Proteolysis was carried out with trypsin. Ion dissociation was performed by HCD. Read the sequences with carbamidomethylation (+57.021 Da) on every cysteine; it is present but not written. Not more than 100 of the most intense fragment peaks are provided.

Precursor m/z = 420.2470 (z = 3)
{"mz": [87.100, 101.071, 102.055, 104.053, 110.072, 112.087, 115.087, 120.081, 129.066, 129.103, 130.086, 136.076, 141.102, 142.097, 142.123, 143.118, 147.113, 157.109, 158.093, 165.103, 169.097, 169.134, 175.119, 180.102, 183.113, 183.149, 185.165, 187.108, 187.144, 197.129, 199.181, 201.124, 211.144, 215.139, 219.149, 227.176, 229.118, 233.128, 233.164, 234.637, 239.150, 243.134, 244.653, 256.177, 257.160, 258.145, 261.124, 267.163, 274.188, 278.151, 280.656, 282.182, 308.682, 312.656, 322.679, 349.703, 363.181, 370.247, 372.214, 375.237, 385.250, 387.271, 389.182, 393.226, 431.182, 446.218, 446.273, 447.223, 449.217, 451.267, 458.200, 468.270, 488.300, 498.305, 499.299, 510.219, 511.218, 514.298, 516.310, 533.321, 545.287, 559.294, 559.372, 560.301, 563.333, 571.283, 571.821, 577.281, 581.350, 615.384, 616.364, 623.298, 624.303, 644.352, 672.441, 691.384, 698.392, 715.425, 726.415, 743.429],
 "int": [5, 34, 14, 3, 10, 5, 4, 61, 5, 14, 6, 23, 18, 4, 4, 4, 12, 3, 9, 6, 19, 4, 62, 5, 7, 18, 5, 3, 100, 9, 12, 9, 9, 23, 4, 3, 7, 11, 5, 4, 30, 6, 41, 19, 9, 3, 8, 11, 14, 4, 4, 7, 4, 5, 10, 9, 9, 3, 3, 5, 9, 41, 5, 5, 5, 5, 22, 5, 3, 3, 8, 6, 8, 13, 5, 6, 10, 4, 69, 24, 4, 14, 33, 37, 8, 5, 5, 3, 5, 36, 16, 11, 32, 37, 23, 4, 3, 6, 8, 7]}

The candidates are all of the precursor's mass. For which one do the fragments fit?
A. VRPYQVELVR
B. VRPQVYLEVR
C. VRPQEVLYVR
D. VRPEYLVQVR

Selected: A, VRPYQVELVR. The matched b and y ions number 9 for A, 6 for B, 3 for C and 3 for D.

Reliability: 99%
Explained peaks: 101.071 (Imm-Q), 102.055 (Imm-E), 112.087 (Imm-R-NH3), 120.081 (b2-NH3^2), 136.076 (Imm-Y), 157.109 (y1-H2O), 158.093 (y1-NH3), 175.119 (y1), 239.150 (b2-NH3), 256.177 (b2), 257.160 (y2-NH3), 274.188 (y2), 322.679 (b5^2), 370.247 (y3-NH3), 372.214 (b6^2), 387.271 (y3), 389.182 (int(PYQ)), 498.305 (y4-H2O), 516.310 (y4), 545.287 (int(RPYQ)), 571.821 (y9-NH3^2), 615.384 (y5), 644.352 (b5), 726.415 (y6-NH3)